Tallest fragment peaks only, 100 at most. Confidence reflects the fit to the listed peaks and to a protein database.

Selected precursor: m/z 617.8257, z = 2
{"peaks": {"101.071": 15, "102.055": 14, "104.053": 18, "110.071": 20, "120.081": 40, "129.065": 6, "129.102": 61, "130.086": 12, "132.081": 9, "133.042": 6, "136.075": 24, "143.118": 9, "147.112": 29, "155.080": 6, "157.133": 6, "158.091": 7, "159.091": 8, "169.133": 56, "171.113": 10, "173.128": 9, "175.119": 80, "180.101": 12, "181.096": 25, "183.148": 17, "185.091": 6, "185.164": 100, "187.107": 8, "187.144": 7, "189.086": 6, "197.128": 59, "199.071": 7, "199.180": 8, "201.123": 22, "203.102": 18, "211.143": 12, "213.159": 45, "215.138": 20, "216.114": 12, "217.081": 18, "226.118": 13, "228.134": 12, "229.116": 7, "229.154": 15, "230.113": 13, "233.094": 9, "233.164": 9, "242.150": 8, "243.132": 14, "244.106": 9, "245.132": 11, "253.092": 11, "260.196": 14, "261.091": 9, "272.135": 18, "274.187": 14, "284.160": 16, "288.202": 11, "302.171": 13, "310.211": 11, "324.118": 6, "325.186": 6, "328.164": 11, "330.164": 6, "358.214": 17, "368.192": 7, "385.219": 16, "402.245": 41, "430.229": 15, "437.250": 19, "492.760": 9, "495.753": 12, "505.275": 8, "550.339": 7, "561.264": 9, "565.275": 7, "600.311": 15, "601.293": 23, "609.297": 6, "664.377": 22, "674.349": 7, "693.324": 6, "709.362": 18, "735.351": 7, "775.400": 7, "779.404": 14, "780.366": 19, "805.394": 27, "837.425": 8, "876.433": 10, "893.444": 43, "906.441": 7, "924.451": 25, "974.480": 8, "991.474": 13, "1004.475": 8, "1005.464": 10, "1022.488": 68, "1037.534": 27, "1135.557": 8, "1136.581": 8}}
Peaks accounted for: y1 +R (175.12), y2 +V (274.19), y3 +Y (437.25), y4 +L (550.34), y5 +N (664.38), y6 +D (779.40), y7 +N (893.44), y8 +E (1022.49), b2 +VL (213.16), y1-NH3 (158.09), y8-H2O (1004.48), y8-NH3 (1005.46), a2 (185.16), imm. E (102.06), imm. Y (136.08)
Best hit: VLENDNLYVR (confidence 0.99)
Modifications: none
Formula: C54H87N15O18
Precursor mass error: +1.2 ppm
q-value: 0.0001
Observed mass: 1233.637 Da
Stretches of unproven order: V1-L2

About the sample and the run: organism=Arabidopsis thaliana. Conditions of this sample: material: anthers; time: flower stage 12-15; genotype: wild type; extract: anti-FLAG immunoprecipitation. Proteolytic enzyme: trypsin. Spectra were acquired by HCD fragmentation; the instrument was LTQ.